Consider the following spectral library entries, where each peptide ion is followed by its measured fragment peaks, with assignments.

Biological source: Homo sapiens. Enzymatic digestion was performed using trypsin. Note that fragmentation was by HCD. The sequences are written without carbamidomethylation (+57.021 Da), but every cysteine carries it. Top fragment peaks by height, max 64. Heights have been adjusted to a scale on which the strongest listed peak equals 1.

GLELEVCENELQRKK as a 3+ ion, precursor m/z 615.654
-----
1. 143.1177 (1.00) a2
2. 773.4047 (0.50) y12^2
3. 837.9259 (0.46) y13^2
4. 171.1126 (0.45) b2
5. 716.8633 (0.37) y11^2
6. 652.3425 (0.32) y10^2
7. 129.1022 (0.26) y1-H2O
8. 602.8088 (0.26) y9^2
9. 215.1387 (0.22) int(LE-CO)
10. 708.1503 (0.18)
11. 102.0552 (0.17) Imm-E
12. 300.1549 (0.17) b3
13. 243.1337 (0.16) int(LE)
14. 120.0808 (0.16)
15. 828.9196 (0.16) y13-H2O^2
16. 136.0756 (0.15)
17. 708.3784 (0.14)
18. 147.1127 (0.12) y1
19. 703.8954 (0.12)
20. 703.6457 (0.12)
21. 707.8627 (0.11) y11-H2O^2
22. 740.4104 (0.10)
23. 197.1281 (0.08)
24. 1204.6082 (0.08) y9
25. 736.1540 (0.08)
26. 110.0715 (0.07)
27. 130.0861 (0.07) y1-NH3
28. 672.4539 (0.06) y5
29. 604.1043 (0.06)
30. 225.1232 (0.06) int(LE-H2O)
31. 915.5366 (0.05) y7
32. 594.2982 (0.05) y9-NH3^2
33. 354.1653 (0.05) int(ELE-H2O)
34. 735.9220 (0.05)
35. 731.6553 (0.05)
36. 676.1285 (0.05)
37. 699.6321 (0.05)
38. 653.3373 (0.05)
39. 1044.5818 (0.05) y8
40. 603.8642 (0.05)
41. 275.2076 (0.04) y2
42. 372.1764 (0.04) int(ELE)
43. 820.4127 (0.04)
44. 764.8869 (0.04) y12-NH3^2
45. 431.3103 (0.04) y3
46. 522.7944 (0.04) y8^2
47. 643.3416 (0.04) y10-H2O^2
48. 740.6591 (0.04)
49. 133.0428 (0.04) Imm-C(cam)
50. 201.1231 (0.04)
51. 599.5981 (0.04)
52. 559.3682 (0.03) y4
53. 671.8751 (0.03)
54. 675.8779 (0.03)
55. 699.3970 (0.03)
56. 837.3922 (0.03)
57. 736.4001 (0.03)
58. 609.6554 (0.03) precursor-H2O^3
59. 801.4993 (0.03) y6
60. 604.3577 (0.03)
61. 644.3171 (0.03)
62. 165.1021 (0.03)
63. 700.3116 (0.03)
64. 671.6198 (0.03)
-----
Posterior probability: 99%

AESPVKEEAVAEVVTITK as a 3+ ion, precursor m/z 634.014
-----
1. 201.0867 (1.00) b2
2. 620.3387 (0.85)
3. 860.5071 (0.82) y8
4. 173.0919 (0.77) a2
5. 941.4549 (0.68) b9
6. 120.0808 (0.67)
7. 660.4280 (0.64) y6
8. 561.3602 (0.56) y5
9. 789.4705 (0.56) y7
10. 462.2905 (0.51) y4
11. 129.1022 (0.42) y1-H2O
12. 248.1601 (0.36) y2
13. 102.0552 (0.32) Imm-E
14. 741.3764 (0.30) b7
15. 577.3149 (0.30)
16. 654.3455 (0.28) int(PVKEEA)
17. 1040.5264 (0.23) b10
18. 147.1126 (0.23) y1
19. 752.3927 (0.23)
20. 850.4766 (0.20) y16^2
21. 753.4106 (0.19)
22. 155.0813 (0.19)
23. 288.1184 (0.17) b3
24. 361.2436 (0.17) y3
25. 840.4460 (0.15)
26. 870.4166 (0.14) b8
27. 438.2346 (0.14)
28. 300.1554 (0.14) int(EAV)
29. 612.3370 (0.14) b6
30. 557.2924 (0.13)
31. 625.8228 (0.13)
32. 201.1226 (0.12) int(VT)
33. 130.0864 (0.12) y1-NH3
34. 171.1125 (0.11) int(AV)
35. 959.5760 (0.11) y9
36. 745.3448 (0.11)
37. 923.4454 (0.10) b9-H2O
38. 258.1435 (0.10) int(KE)
39. 520.7655 (0.10) b10^2
40. 143.1177 (0.10) int(AV-CO)
41. 471.2325 (0.10) b9^2
42. 723.3680 (0.09) b7-H2O
43. 571.2990 (0.09)
44. 136.0755 (0.09)
45. 611.8220 (0.09)
46. 110.0714 (0.09)
47. 230.1492 (0.09) y2-H2O
48. 1288.7074 (0.09) y12
49. 806.9574 (0.09) y15^2
50. 708.9023 (0.09) y13^2
51. 458.2236 (0.09) int(KEEA)
52. 1240.6049 (0.08) b12
53. 411.2250 (0.08)
54. 115.0868 (0.08)
55. 169.1333 (0.08)
56. 215.1389 (0.08) int(TI)
57. 1111.5618 (0.08) b11
58. 807.4692 (0.08)
59. 697.3769 (0.08)
60. 482.2649 (0.07)
61. 703.8227 (0.07)
62. 670.3411 (0.07) b13^2
63. 484.2391 (0.07) b5
64. 371.1922 (0.07) b7^2
-----
Posterior probability: 99%

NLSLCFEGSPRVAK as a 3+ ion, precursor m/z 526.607
-----
1. 200.1389 (1.00) a2
2. 110.0714 (0.86)
3. 120.0808 (0.84) Imm-F
4. 129.1022 (0.83) y1-H2O
5. 244.1653 (0.75)
6. 147.1125 (0.51) y1
7. 843.4745 (0.47) y8
8. 209.1030 (0.47)
9. 714.4274 (0.41) y7
10. 575.7856 (0.40) y10^2
11. 990.5366 (0.39) y9
12. 101.0713 (0.36)
13. 130.0863 (0.35) y1-NH3
14. 133.0430 (0.35) Imm-C(cam)
15. 173.1285 (0.31)
16. 675.8425 (0.29) y12^2
17. 183.1123 (0.28)
18. 228.1338 (0.27) b2
19. 129.0659 (0.23)
20. 102.0549 (0.22) Imm-E
21. 136.0758 (0.21)
22. 181.1084 (0.20)
23. 808.4361 (0.20)
24. 469.2557 (0.20)
25. 155.1176 (0.20)
26. 914.5198 (0.18)
27. 570.3705 (0.18) y5
28. 280.1099 (0.18)
29. 186.0872 (0.17)
30. 695.3477 (0.17)
31. 544.2797 (0.16)
32. 130.0652 (0.16)
33. 201.1229 (0.16) y2-NH3
34. 730.4051 (0.15)
35. 1150.5492 (0.15)
36. 583.3418 (0.15)
37. 827.3967 (0.14)
38. 159.0915 (0.14)
39. 219.1485 (0.14)
40. 226.1541 (0.13)
41. 991.5193 (0.13)
42. 715.4186 (0.13)
43. 322.1870 (0.12)
44. 257.1237 (0.12)
45. 493.6169 (0.12)
46. 361.1525 (0.12) int(SLC)
47. 780.4342 (0.12)
48. 567.2745 (0.11) y10-NH3^2
49. 243.1338 (0.11)
50. 233.1646 (0.11)
51. 495.7676 (0.11) y9^2
52. 261.1582 (0.11)
53. 284.1708 (0.11)
54. 340.1868 (0.11)
55. 632.3276 (0.10) y11^2
56. 698.3644 (0.10)
57. 600.3429 (0.10)
58. 826.4094 (0.10)
59. 304.1754 (0.10)
60. 593.8141 (0.10)
61. 141.1021 (0.09)
62. 308.1044 (0.09)
63. 939.4850 (0.09)
64. 104.0531 (0.09)
-----
Posterior probability: 99%